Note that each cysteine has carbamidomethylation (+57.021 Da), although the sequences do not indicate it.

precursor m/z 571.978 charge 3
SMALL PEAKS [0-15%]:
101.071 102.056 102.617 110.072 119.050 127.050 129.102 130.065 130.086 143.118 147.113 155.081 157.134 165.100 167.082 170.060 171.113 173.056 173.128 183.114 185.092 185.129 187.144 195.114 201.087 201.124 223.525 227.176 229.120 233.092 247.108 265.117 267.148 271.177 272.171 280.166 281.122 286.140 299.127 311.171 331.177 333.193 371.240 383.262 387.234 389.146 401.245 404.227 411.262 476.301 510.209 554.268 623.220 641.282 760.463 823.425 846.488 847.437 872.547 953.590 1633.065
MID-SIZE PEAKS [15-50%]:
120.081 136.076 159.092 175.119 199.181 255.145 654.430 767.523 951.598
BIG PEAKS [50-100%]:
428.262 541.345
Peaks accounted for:
* 175.119 = y1
* 272.171 = y2
* 371.240 = y3
* 428.262 = y4
* 541.345 = y5
* 271.177 = y5++
* 654.430 = y6
* 951.598 = y9
* 476.301 = y9++
* 173.056 = b2
* 286.140 = b3
* 255.145 = y2-NH3
* 143.118 = int. IG-CO
* 157.134 = int. LA-CO
* 167.082 = int. PS-H2O
* 171.113 = int. IG
* 173.128 = int. SL-CO
* 183.114 = int. SL-H2O
* 185.092 = int. PS
* 185.129 = int. LA
* 199.181 = int. LL-CO
* 201.087 = int. AE
* 201.124 = int. SL
* 227.176 = int. LL
* 229.120 = int. DL
* 383.262 = int. LIGV
* 411.262 = int. PSLL
* 102.056 = imm(E)
* 136.076 = imm(Y)
Best match: GDLAEYNPSLLIGVPR, probability 99%
Modifications: none
Chemical formula: C77H124N20O24
Bond coverage: 9 of 15
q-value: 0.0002
Order not shown by the fragments: G1-D2, A4-N7, P8-L10

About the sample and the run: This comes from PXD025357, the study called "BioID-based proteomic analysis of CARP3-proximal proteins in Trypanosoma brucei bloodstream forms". The material is from Trypanosoma brucei. Recorded for this sample: material: cells; time: bloodstream form. Enzyme: trypsin. The spectra were recorded on Q Exactive. Processing: isotope clusters collapsed and converted to charge 1; other peaks left as measured.